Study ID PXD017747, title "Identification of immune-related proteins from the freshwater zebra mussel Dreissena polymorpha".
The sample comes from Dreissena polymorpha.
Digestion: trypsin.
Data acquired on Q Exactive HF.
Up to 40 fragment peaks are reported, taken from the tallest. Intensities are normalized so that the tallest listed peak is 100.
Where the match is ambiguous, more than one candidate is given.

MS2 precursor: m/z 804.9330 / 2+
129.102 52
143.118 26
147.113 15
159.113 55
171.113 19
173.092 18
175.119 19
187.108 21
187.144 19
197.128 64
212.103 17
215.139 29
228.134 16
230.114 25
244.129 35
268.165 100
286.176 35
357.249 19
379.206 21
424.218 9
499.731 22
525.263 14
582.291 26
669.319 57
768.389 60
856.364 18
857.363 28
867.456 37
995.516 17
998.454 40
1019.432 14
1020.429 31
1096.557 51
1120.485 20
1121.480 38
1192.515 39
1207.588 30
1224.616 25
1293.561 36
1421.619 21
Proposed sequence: ITAVQTQVVSGTNYK
Confidence in the match: near certain
Calculated mass: 1607.8519 Da
Mass error: -0.3 ppm
Neutral mass: 1607.851 Da
Order not shown by the fragments: I1-T2, N13-Y14
Fragment matches:
129.102: y1-H2O
143.118: int(AV-CO)
147.113: y1
159.113: int(VS-CO)
171.113: int(AV)
173.092: int(TA)
187.108: int(VS)
187.144: a2
197.128: b2-H2O
212.103: int(QT-H2O)
215.139: b2
228.134: int(VQ)
230.114: int(QT)
244.129: int(VSG)
268.165: b3-H2O
286.176: b3
424.218: y3
525.263: y4
582.291: y5
669.319: y6
768.389: y7
867.456: y8
995.516: y9
1096.557: y10
1207.588: y11-NH3
1224.616: y11